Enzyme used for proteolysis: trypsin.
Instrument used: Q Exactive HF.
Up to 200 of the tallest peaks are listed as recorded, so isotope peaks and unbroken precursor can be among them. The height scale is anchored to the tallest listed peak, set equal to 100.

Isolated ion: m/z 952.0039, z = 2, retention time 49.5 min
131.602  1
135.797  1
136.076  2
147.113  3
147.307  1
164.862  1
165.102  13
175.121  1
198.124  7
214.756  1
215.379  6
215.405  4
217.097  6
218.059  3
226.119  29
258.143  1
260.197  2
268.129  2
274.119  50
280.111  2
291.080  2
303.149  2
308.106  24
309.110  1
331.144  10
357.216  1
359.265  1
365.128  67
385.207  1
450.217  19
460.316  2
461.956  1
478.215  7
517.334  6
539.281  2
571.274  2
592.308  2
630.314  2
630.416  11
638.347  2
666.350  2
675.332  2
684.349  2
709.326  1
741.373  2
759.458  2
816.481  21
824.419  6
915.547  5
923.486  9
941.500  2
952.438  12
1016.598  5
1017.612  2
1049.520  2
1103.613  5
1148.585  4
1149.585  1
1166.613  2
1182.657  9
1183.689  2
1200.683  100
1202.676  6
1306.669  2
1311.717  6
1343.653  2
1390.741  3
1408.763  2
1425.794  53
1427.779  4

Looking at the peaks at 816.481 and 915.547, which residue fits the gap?
That is a gap of 99.066, so it matches valine (V) (residue mass 99.068).

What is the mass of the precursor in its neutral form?
(m/z − 1.00728) × 2 = 1901.993 Da.

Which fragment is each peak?
147.113 is y1, 198.124 is PQ-28 internal, 218.059 is C[Carbamidomethyl]G internal, 226.119 is PQ internal, 258.143 is TVG internal, 260.197 is y2, 280.111 is a2, 308.106 is b2, 309.110 is b2 M+1, 331.144 is C[Carbamidomethyl]GL internal, 359.265 is y3, 365.128 is b3, 385.207 is PSTV internal, 450.217 is a4, 460.316 is y4, 478.215 is b4, 517.334 is y5, 571.274 is PSTVGE internal, 630.416 is y6, 759.458 is y7, 816.481 is y8, 915.547 is y9, 1016.598 is y10, 1200.683 is y12, 1311.717 is y13-17, 1408.763 is y14-17, 1425.794 is y14

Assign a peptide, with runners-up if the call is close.
FC[Carbamidomethyl]GLPQPSTVGELGTVLK
Certainty: very strong

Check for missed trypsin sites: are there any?
No missed cleavages.

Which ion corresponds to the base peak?
The peak at m/z 1200.683 is the ion y12, which here means the last 12 residues (PSTVGELGTVLK), charge 1+.

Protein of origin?
Myeloperoxidase (Mpo, P11247), residues 579 to 596.

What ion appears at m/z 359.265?
The peak at m/z 359.265 is the ion y3, which here means the last 3 residues (VLK), charge 1+.